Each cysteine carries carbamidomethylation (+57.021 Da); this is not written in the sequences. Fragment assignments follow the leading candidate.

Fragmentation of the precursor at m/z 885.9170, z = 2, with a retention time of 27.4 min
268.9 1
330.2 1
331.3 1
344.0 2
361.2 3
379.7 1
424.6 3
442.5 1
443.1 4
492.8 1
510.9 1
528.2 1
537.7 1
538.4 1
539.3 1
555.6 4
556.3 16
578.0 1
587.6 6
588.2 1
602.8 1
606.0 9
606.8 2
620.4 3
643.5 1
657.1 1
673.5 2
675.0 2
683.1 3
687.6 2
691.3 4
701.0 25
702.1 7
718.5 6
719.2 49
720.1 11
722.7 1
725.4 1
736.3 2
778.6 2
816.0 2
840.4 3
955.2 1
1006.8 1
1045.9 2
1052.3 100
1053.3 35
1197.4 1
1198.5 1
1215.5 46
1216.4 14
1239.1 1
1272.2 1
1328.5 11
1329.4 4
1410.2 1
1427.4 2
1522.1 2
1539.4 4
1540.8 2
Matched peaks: y3 +EGR = 361.2, y7 = 840.4, y9 +PD = 1052.3, y10 +Y = 1215.5, y11 +L = 1328.5, y13^2 +EV = 778.6, b4 = 443.1, b5 +L = 556.3, b6 +Y = 719.2, y5-H2O = 620.4, b6-H2O = 701.0, a6 = 691.3, b6-H2O isotope = 702.1, b6 isotope = 720.1, y9 isotope = 1053.3, y10 isotope = 1216.4, y11 isotope = 1329.4
Proposed sequence: ITEVLYPDDSNYEGR
How sure: 99%
Not ruled out: none
Chemical formula: C77H115N19O29
Precursor error: +4.9 ppm
Source protein: Alpha-1,4 glucan phosphorylase (C8U37_105122, A0A2T5IN29)
Species: Trichococcus patagoniensis
Stretches of unproven order: I1-T2, E3-V4, P7-D8, D9-Y12, E13-R15

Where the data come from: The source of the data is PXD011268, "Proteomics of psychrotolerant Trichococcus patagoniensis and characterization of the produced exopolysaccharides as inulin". Sample origin: Trichococcus patagoniensis. Sample conditions: strain: DSM 18806T; material: cells; treatment: growth at 30 °C; extract: French press lysate, in-gel tryptic digest; fraction: gel slice d. The digesting enzyme was trypsin. Which instrument and fragmentation? LTQ Orbitrap and CID. MS2 resolution: low (0.5 m/z tolerance).